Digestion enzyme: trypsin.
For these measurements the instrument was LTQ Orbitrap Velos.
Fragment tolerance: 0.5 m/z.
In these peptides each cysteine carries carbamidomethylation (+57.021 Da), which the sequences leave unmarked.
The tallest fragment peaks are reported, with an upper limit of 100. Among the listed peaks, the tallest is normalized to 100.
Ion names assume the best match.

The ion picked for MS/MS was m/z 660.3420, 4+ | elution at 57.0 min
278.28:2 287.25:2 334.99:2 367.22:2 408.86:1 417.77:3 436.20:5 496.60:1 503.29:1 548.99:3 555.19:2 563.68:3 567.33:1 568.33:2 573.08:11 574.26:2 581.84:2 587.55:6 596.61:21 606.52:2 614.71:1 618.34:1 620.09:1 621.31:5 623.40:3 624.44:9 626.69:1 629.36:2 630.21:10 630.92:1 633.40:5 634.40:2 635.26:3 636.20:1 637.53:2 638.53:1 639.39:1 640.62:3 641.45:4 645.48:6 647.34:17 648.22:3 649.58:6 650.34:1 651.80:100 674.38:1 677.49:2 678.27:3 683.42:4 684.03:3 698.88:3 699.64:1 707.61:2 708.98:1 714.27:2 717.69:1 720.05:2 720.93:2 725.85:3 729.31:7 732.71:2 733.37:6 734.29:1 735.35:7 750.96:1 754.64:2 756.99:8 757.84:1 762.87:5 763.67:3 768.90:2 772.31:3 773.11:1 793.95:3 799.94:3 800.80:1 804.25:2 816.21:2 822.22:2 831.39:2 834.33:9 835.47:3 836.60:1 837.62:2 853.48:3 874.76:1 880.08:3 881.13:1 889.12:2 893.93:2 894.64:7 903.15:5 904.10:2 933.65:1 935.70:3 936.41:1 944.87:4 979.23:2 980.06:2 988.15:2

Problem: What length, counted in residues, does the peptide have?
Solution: It has 20 residues.

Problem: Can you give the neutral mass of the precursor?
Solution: With 1.00728 as the proton mass, (m/z − 1.00728) × 4 = 2637.339 Da.

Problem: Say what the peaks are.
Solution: 436.20 = y3 +TCR | 573.08 = y4 +H | 733.37 = y5 +C | 834.33 = y6 +T | 677.49 = y10(2+) | 756.99 = y17(3+) | 903.15 = b14(2+) | 630.21 = b15-18(3+) | 574.26 = y4 M+1 | 734.29 = y5 M+1

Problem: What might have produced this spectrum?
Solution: QIENVLRRYIKEYVTCHTCR
Probability correct: 99%

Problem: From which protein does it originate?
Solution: Eukaryotic translation initiation factor 2 subunit 2 (EIF2S2, P20042), residues 266 to 285.

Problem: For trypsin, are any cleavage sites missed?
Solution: Yes: after R7, R8 and K11 (3 in all).

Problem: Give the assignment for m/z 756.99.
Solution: The identity of the m/z 756.99 peak is y17(3+): the last 17 residues (NVLRRYIKEYVTCHTCR), charge 3+.